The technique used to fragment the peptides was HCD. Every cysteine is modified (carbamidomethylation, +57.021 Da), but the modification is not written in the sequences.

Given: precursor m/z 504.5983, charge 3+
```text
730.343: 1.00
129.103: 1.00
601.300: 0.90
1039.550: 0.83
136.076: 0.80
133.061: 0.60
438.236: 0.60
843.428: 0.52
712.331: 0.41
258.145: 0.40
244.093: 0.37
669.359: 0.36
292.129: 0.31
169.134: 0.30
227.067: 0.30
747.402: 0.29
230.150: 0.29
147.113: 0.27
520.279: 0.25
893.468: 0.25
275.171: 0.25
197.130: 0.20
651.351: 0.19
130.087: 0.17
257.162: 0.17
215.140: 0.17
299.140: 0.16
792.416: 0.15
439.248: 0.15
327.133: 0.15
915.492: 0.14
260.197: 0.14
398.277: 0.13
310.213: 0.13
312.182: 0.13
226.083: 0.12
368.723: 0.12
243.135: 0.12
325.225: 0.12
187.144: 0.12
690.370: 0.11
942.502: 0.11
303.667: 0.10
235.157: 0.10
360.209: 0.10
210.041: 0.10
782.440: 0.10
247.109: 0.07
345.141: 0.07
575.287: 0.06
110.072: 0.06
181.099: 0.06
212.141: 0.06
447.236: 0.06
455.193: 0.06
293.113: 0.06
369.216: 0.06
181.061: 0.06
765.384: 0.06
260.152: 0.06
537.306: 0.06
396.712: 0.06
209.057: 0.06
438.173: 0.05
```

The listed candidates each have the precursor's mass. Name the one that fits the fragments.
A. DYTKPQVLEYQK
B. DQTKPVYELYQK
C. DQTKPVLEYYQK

The answer is DQTKPVLEYYQK, option C. Count of matched b and y ions: 3 for A, 10 for B and 13 for C.

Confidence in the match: very high
Marked peaks:
* 147.113 = y1 +K
* 275.171 = y2 +Q
* 438.236 = y3 +Y
* 601.300 = y4 +Y
* 730.343 = y5 +E
* 843.428 = y6 +L
* 942.502 = y7 +V
* 1039.550 = y8 +P
* 520.279 = y8 2+
* 244.093 = b2 +DQ
* 345.141 = b3 +T
* 669.359 = b6 +KPV
* 782.440 = b7 +L
* 129.103 = y1-H2O
* 130.087 = y1-NH3
* 257.162 = y2-H2O
* 258.145 = y2-NH3
* 712.331 = y5-H2O
* 690.370 = y11-NH3 2+
* 226.083 = b2-H2O
* 227.067 = b2-NH3
* 327.133 = b3-H2O
* 651.351 = b6-H2O
* 893.468 = b8-H2O
* 169.134 = internal PV-CO
* 197.130 = internal PV
* 212.141 = internal TK-H2O
* 215.140 = internal LE-CO
* 230.150 = internal TK
* 243.135 = internal LE
* 292.129 = internal YQ
* 293.113 = internal EY
* 310.213 = internal PVL
* 325.225 = internal KPV
* 455.193 = internal YYQ
* 765.384 = internal PVLEYY
* 136.076 = imm. Y